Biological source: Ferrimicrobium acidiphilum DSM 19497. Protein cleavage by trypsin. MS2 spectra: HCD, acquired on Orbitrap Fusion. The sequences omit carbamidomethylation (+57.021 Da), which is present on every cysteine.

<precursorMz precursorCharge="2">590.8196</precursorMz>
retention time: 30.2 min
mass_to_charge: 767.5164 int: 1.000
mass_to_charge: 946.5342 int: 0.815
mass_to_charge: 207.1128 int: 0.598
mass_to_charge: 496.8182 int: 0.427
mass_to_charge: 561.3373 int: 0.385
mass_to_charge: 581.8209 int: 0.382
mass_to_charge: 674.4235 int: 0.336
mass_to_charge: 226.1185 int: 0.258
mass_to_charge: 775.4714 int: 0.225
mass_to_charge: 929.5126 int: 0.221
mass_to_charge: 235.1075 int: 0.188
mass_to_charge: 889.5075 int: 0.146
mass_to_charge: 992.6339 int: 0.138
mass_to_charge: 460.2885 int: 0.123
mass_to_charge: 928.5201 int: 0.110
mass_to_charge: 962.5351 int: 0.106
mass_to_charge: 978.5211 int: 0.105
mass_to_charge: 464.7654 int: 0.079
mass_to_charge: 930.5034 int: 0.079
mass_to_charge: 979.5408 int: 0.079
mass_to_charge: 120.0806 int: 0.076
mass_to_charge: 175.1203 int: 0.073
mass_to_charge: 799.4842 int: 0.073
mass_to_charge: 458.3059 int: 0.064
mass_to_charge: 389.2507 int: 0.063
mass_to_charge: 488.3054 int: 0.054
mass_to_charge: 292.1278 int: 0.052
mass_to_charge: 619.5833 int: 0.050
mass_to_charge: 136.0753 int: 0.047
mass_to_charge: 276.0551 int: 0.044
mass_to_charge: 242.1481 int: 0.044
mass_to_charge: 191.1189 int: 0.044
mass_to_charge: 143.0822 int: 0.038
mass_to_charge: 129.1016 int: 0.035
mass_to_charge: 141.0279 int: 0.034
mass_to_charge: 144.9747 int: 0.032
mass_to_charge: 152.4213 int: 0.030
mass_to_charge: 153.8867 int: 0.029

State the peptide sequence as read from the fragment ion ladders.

Precursor neutral mass is 1179.625 Da (m/z 590.8196, charge state 2+).

Beginning at water plus a proton (19.018), read the y ions from the C-terminus:
y1 175.1203: +156.1025 = R
y3 389.2507: +214.1304 = possibly L/I + T
y4 460.2885: +71.0378 = A
y5 561.3373: +101.0488 = T
y6 674.4235: +113.0862 = L/I
y7 775.4714: +101.0479 = T
y8 889.5075: +114.0361 = N
y9 946.5342: +57.0267 = G
Last y ion to MH+: 234.10 = possibly A + Y, or F + S, or H + P

Beginning at a proton (1.007), read the b ions from the N-terminus:
b2 235.1075: +234.1002 = possibly A + Y, or F + S, or H + P
b3 292.1278: +57.0203 = G

Partial sequence: {234.1002}GNTLTA{214.1304}R. L = Leu or Ile.

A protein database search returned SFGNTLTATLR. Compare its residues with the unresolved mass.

234.1002 Da is SF, whose residues add up to 234.100.
214.1304 Da is TL, whose residues add up to 214.132.
Its calculated mass is 1179.625 Da, and the precursor gives 1179.625.

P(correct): 99%
Labelled peaks: 120.0806 [imm F], 175.1203 [y1], 207.1128 [a2], 235.1075 [b2], 292.1278 [b3], 389.2507 [y3], 460.2885 [y4], 464.7654 [y9-H2O^2+], 561.3373 [y5], 581.8209 [precursor-H2O^2+], 674.4235 [y6], 775.4714 [y7], 889.5075 [y8], 928.5201 [y9-H2O], 929.5126 [y9-NH3], 946.5342 [y9]